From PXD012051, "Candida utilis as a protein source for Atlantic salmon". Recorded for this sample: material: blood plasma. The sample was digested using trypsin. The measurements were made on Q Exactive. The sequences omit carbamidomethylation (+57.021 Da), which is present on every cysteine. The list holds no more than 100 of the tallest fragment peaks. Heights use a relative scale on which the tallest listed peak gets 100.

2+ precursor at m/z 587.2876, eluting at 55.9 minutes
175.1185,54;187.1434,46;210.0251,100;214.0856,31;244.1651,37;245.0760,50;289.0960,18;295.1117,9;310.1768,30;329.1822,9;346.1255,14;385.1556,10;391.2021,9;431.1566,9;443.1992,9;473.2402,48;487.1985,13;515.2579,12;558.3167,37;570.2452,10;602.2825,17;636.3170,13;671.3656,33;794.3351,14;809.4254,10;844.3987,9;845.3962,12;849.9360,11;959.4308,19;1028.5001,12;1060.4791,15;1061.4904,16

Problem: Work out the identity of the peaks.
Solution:
m/z 473.2402: y3
m/z 187.1434: a2
m/z 310.1768: y2
m/z 959.4308: y7
m/z 602.2825: y4
m/z 1061.4904: y8 iso1
m/z 1060.4791: y8
m/z 346.1255: internal TDE
m/z 844.3987: y6

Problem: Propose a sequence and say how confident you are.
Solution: ITDEIEYYK [very high]

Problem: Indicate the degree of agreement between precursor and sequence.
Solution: Theoretical m/z 587.2873; mass error +0.4 ppm.